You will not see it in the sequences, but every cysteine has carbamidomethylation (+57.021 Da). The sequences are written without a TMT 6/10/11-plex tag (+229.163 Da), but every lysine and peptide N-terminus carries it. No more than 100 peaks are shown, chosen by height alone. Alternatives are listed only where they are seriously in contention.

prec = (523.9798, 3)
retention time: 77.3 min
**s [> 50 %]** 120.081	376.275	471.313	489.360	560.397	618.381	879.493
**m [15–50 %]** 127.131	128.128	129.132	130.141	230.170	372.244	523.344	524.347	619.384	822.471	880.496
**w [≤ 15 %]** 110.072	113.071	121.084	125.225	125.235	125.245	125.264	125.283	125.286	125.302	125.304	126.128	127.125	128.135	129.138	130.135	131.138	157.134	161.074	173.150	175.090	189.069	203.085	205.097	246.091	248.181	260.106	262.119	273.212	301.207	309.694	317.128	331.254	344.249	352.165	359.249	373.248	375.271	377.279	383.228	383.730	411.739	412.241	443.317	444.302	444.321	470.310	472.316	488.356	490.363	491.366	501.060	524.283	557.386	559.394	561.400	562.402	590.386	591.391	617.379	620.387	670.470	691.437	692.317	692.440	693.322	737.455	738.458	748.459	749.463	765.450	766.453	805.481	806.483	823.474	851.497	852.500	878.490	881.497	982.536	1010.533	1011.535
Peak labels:
m/z 120.081: imm(F)
m/z 121.084: imm(F) iso1
m/z 126.128: reporter
m/z 127.125: reporter
m/z 127.131: reporter
m/z 128.128: reporter
m/z 128.135: reporter
m/z 129.132: reporter
m/z 129.138: reporter
m/z 130.135: reporter
m/z 130.141: reporter
m/z 131.138: reporter
m/z 161.074: GM-CO internal
m/z 175.090: MA-CO internal
m/z 189.069: GM internal
m/z 203.085: MA internal
m/z 205.097: FG internal
m/z 230.170: intact tag
m/z 246.091: GGM internal
m/z 260.106: GMA internal
m/z 262.119: FGG internal
m/z 273.212: a1+
m/z 301.207: b1+
m/z 317.128: GGMA internal
m/z 344.249: a2+
m/z 352.165: FFG internal
m/z 359.249: y1-NH3+
m/z 372.244: b2+
m/z 373.248: b2+ iso1
m/z 376.275: y1+
m/z 377.279: y1+ iso1
m/z 443.317: a3+
m/z 444.321: a3+ iso1
m/z 471.313: b3+
m/z 472.316: b3+ iso1
m/z 489.360: y2+
m/z 490.363: y2+ iso1
m/z 491.366: y2+ iso2
m/z 560.397: y3+
m/z 561.400: y3+ iso1
m/z 562.402: y3+ iso2
m/z 590.386: a4+
m/z 591.391: a4+ iso1
m/z 618.381: b4+
m/z 619.384: b4+ iso1
m/z 620.387: b4+ iso2
m/z 691.437: y4+
m/z 692.440: y4+ iso1
m/z 737.455: a5+
m/z 738.458: a5+ iso1
m/z 748.459: y5+
m/z 749.463: y5+ iso1
m/z 765.450: b5+
m/z 766.453: b5+ iso1
m/z 805.481: y6+
m/z 806.483: y6+ iso1
m/z 822.471: b6+
m/z 823.474: b6+ iso1
m/z 851.497: a7+
m/z 852.500: a7+ iso1
m/z 879.493: b7+
m/z 880.496: b7+ iso1
m/z 881.497: b7+ iso2
m/z 982.536: a8+
m/z 1010.533: b8+
m/z 1011.535: b8+ iso1
Rank 1: AAVFFGGMAIK
Conf.: 99%
Elemental formula: C69[13C]8H122N14[15N]2O16S | Calculated mass: 1568.9155 Da | Error: +1.3 ppm | Matched intensity: 87% | Cleavages seen: 10 of 10 | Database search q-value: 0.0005 | Order taken from the database: none

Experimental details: The sample is from Gadus morhua. Recorded for this sample: material: liver. Digestion of the proteins employed trypsin. Acquisition: HCD on Q Exactive.